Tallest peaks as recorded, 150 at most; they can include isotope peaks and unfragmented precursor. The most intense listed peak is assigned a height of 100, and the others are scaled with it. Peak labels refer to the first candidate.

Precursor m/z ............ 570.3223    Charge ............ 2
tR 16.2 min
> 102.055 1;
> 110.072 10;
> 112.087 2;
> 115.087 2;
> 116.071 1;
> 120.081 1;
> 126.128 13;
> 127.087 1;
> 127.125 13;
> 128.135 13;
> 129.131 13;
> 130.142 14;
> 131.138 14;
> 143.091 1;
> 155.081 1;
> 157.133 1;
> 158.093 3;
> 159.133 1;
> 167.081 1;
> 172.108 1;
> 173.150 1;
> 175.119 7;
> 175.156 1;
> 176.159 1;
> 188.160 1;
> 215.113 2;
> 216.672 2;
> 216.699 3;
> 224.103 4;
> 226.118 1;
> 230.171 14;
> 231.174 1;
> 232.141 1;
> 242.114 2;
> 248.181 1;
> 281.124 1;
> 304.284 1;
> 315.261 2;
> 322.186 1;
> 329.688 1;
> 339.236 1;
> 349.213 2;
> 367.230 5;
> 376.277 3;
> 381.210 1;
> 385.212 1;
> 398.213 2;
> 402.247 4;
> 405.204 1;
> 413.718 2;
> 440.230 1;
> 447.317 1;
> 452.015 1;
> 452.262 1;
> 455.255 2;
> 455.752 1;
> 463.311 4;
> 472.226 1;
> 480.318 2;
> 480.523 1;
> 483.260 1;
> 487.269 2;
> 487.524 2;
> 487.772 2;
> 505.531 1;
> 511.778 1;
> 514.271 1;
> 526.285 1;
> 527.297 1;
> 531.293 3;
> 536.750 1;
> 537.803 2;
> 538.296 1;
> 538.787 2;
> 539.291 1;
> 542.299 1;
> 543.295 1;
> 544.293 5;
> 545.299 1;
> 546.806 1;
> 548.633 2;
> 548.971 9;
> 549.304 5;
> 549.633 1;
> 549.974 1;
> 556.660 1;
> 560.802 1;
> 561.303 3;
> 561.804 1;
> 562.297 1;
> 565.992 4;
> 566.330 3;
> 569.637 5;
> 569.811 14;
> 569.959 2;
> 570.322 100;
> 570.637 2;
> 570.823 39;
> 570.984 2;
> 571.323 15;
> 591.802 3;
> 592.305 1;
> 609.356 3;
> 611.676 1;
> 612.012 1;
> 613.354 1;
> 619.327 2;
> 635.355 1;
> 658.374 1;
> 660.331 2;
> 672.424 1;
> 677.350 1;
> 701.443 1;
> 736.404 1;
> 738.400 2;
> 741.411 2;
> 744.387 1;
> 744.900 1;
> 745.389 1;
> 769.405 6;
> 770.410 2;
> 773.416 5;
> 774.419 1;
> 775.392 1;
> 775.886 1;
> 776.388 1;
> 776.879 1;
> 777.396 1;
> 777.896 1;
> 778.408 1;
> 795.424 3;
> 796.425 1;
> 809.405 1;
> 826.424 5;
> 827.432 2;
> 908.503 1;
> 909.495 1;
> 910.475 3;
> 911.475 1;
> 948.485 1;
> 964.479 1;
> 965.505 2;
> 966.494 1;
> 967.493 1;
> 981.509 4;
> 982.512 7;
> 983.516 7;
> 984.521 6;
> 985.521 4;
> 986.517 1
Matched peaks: immonium E 102.06, immonium H 110.07, immonium R-NH3 112.09, reporter ion 126.13, reporter ion 127.13, reporter ion 128.14, reporter ion 129.13, reporter ion 130.14, reporter ion 131.14, y1-NH3 158.09, y1 175.12, y2-NH3 215.11, intact tag 230.17, intact tag 13C 231.17, y2 232.14, a1 339.24, b1 367.23, b5²⁺ 398.21, y4 402.25, b2 480.32, b7²⁺ 483.26, y5 531.29, parent²⁺ 570.32, parent²⁺ 13C 570.82, parent²⁺ 13C2 571.32, b3 609.36, y6 660.33, b4 738.40, y7 773.42, y7 13C 774.42, b5 795.42, b5 13C 796.43, b6 908.50
Peptide call: [TMT6plex]-HIEEGLGR (very strong, 99%)
Mods: a TMT 6/10/11-plex tag on the N-terminus
Formula: C46[13C]4H83N14[15N]O15
Precursor error: +0.3 ppm
Explained intensity: 58%
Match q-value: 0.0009
From protein: Mitofusin-2 (Mfn2, Q8R500)
Observed mass: 1138.630 Da
Order not shown by the fragments: none

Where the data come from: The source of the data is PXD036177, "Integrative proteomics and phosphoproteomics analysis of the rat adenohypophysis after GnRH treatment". Organism of origin: Rattus norvegicus. The sample: material: adenohypophysis; multiplexed conditions: negative control and GnRH (gonadorelin) treated. The proteins had been digested by trypsin. The instrument in this experiment was Q Exactive HF; ions were fragmented by HCD.